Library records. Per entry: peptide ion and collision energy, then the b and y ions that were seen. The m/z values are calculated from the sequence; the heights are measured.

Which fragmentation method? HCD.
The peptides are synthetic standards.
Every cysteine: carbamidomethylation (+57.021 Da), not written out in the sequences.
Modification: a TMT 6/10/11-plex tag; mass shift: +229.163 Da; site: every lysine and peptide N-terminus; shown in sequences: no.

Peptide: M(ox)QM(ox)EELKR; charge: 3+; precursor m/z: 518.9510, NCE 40
175.119	100	y1
266.692	9	y2 2+
323.234	68	y3 2+
377.206	11	b1
387.755	83	y4 2+
452.277	28	y5 2+
505.264	12	b2
525.794	3	y6 2+
532.377	3	y2
589.824	8	y7 2+
645.461	3	y3
774.503	2	y4
781.342	2	b4
903.546	3	y5

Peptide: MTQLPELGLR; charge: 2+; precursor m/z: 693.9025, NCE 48
175.119	78	y1
288.203	6	y2
294.179	4	y5 2+
345.224	10	y3
361.211	45	b1
458.309	43	y4
462.258	41	b2
587.351	3	y5
590.317	100	b3
684.404	24	y6
703.401	46	b4
797.488	8	y7
800.454	2	b5
925.547	4	y8
929.496	11	b6
1026.594	6	y9
1099.602	2	b8

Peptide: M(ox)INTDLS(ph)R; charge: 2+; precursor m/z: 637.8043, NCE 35
175.119	81	y1
377.206	44	b1
490.290	15	b2
604.333	12	b3
705.380	9	b4
820.407	100	b5

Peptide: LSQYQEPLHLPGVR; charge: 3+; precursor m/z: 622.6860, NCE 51
175.119	35	y1
271.176	12	y5 2+
274.187	3	y2
331.209	4	y3
343.254	52	b1
428.262	65	y4
430.286	68	b2
541.346	21	y5
558.345	100	b3
678.405	11	y6
721.408	22	b4
791.489	3	y7
849.467	11	b5
888.541	6	y8
978.509	5	b6

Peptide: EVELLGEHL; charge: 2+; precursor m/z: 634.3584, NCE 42
132.102	2	y1
269.161	48	y2
359.213	34	b1
398.203	2	y3
455.225	5	y4
458.281	23	b2
568.309	2	y5
568.811	2	b8 2+
587.324	100	b3
700.408	67	b4
813.492	23	b5
870.513	31	b6
999.556	15	b7

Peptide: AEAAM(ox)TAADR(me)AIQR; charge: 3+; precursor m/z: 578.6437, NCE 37
175.119	59	y1
301.207	11	b1
303.178	7	y2
329.211	100	y5 2+
386.725	4	y6 2+
416.262	9	y3
430.250	20	b2
457.762	61	y8 2+
487.299	20	y4
501.287	33	b3
508.286	13	y9 2+
572.324	67	b4
652.841	3	y12 2+
657.415	3	y5
659.835	4	b11 2+
717.362	5	y13 2+
719.360	8	b5
780.406	13	b13 2+
820.407	7	b6
891.444	3	b7
1077.508	5	b9

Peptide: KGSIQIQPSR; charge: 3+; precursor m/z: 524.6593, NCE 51
175.119	100	y1
262.151	8	y2
294.218	8	b1 2+
322.728	16	b2 2+
359.204	46	y3
366.244	98	b3 2+
422.786	54	b4 2+
486.816	80	b5 2+
487.262	6	y4
543.358	6	b6 2+
587.428	10	b1
600.346	15	y5
644.450	7	b2
728.405	10	y6
731.482	16	b3
841.489	5	y7
844.566	12	b4
928.521	5	y8
972.624	11	b5
985.543	11	y9

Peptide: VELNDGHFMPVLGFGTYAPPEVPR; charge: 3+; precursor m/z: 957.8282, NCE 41
175.119	11	y1
272.172	14	y2
299.171	1	y5 2+
329.239	13	b1
371.240	14	y3
458.281	23	b2
497.761	59	b7 2+
500.283	2	y4
571.296	15	b8 2+
571.365	10	b3
597.336	6	y5
636.816	5	b9 2+
685.408	11	b4
694.388	24	y6
765.425	9	y7
791.418	1	b12 2+
800.435	44	b5
857.457	100	b6
928.489	5	y8
994.516	13	b7
1029.536	4	y9
1086.558	10	y10
1141.584	5	b8
1233.626	4	y11
1272.624	2	b9
1290.648	11	y12
1403.732	5	y13
1502.800	2	y14
1599.853	5	y15

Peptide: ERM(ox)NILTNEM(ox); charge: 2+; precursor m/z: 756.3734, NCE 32
166.053	58	y1
295.096	22	y2
359.213	15	b1
409.139	20	y3
445.242	19	b5 2+
501.784	36	b6 2+
510.186	19	y4
515.314	10	b2
552.308	24	b7 2+
609.329	44	b8 2+
623.271	7	y5
662.349	7	b3
673.850	100	b9 2+
776.392	7	b4
889.476	17	b5
1002.560	24	b6
1103.608	12	b7
1217.651	12	b8
1346.694	8	b9

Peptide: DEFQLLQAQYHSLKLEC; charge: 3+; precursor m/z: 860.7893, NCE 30
179.048	11	y1
308.091	1	y2
345.197	21	b1
421.175	2	y3
474.240	23	b2
558.308	61	y7 2+
621.308	23	b3
639.839	25	y8 2+
703.869	6	y9 2+
739.387	17	y10 2+
749.367	76	b4
778.433	35	y4
801.909	22	b11 2+
803.416	6	y11 2+
845.425	29	b12 2+
862.451	100	b5
891.517	30	y5
901.967	5	b13 2+
916.501	3	y13 2+
975.535	54	b6
978.549	75	y6
980.530	6	y14 2+
1054.064	2	y15 2+
1080.596	1	b14 2+
1103.593	22	b7
1115.608	42	y7
1118.585	2	y16 2+
1174.631	19	b8
1278.671	20	y8
1302.689	18	b9
1406.730	6	y9
1465.752	11	b10
1477.767	9	y10
1605.826	3	y11
1718.910	1	y12